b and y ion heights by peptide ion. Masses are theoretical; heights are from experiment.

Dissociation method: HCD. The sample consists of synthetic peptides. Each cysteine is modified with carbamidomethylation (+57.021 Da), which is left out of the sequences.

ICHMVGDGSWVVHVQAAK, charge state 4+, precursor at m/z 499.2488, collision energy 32
147.113:260 <y1+>
206.094:10 <b3++>
218.150:140 <y2+>
271.614:90 <b4++>
274.122:130 <b2+>
289.187:170 <y3+>
321.149:30 <b5++>
327.190:360 <y6++>
346.535:20 <y9+++>
349.659:10 <b6++>
375.545:30 <y10+++>
376.724:250 <y7++>
407.173:80 <b7++>
411.181:999 <b3+>
417.246:260 <y4+>
426.259:300 <y8++>
435.683:20 <b8++>
479.199:20 <b9++>
516.314:400 <y5+>
519.298:340 <y9++>
542.221:460 <b4+>
562.814:130 <y10++>
569.269:10 <b15+++>
572.239:30 <b10++>
574.291:70 <y16+++>
591.325:320 <y11++>
627.635:290 <y17+++>
641.290:120 <b5+>
648.838:110 <y12++>
653.373:709 <y6+>
677.349:430 <y13++>
698.311:90 <b6+>
726.883:100 <y14++>
739.837:10 <b13++>
752.441:679 <y7+>
792.404:80 <y15++>
813.338:40 <b7+>
851.510:310 <y8+>
870.360:50 <b8+>
957.392:60 <b9+>
1037.589:90 <y9+>
1143.471:20 <b10+>
1181.643:20 <y11+>
1353.691:10 <y13+>

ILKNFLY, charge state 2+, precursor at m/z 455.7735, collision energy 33
182.081:999 <y1+>
227.175:150 <b2+>
295.165:100 <y2+>
355.270:40 <b3+>
469.313:160 <b4+>
616.382:609 <b5+>
684.372:450 <y5+>
729.466:110 <b6+>
797.456:230 <y6+>

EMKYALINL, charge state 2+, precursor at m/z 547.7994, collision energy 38
132.102:701 <y1+>
246.145:999 <y2+>
261.090:60 <b2+>
359.229:30 <y3+>
389.185:194 <b3+>
552.249:328 <b4+>
623.286:641 <b5+>
736.370:895 <b6+>
834.508:45 <y7+>
849.454:164 <b7+>

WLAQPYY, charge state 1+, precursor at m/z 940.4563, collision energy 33
182.081:40 <y1+>
300.171:999 <b2+>
345.145:509 <y2+>
371.208:539 <b3+>
442.197:899 <y3+>
499.266:140 <b4+>
570.256:20 <y4+>
759.382:20 <b6+>

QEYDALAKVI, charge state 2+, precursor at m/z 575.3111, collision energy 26
132.102:745 <y1+>
231.170:818 <y2+>
258.108:781 <b2+>
359.265:563 <y3+>
421.172:109 <b3+>
430.302:763 <y4+>
446.761:182 <y8++>
460.230:127 <b8++>
509.764:745 <b9++>
607.236:127 <b5+>
614.424:563 <y6+>
720.320:145 <b6+>
729.451:690 <y7+>
791.357:436 <b7+>
892.514:999 <y8+>
919.452:218 <b8+>
1018.520:127 <b9+>
1021.556:109 <y9+>

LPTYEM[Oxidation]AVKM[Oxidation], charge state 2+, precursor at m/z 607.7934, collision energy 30
166.053:250 <y1+>
211.144:160 <b2+>
294.148:340 <y2+>
312.192:60 <b3+>
393.217:60 <y3+>
452.201:20 <y7++>
464.254:50 <y4+>
475.255:20 <b4+>
502.725:30 <y8++>
551.251:999 <y9++>
604.298:40 <b5+>
611.289:90 <y5+>
740.332:150 <y6+>
751.333:20 <b6+>
822.370:70 <b7+>
903.395:190 <y7+>
921.439:140 <b8+>
1004.443:250 <y8+>
1049.534:40 <b9+>
1101.495:70 <y9+>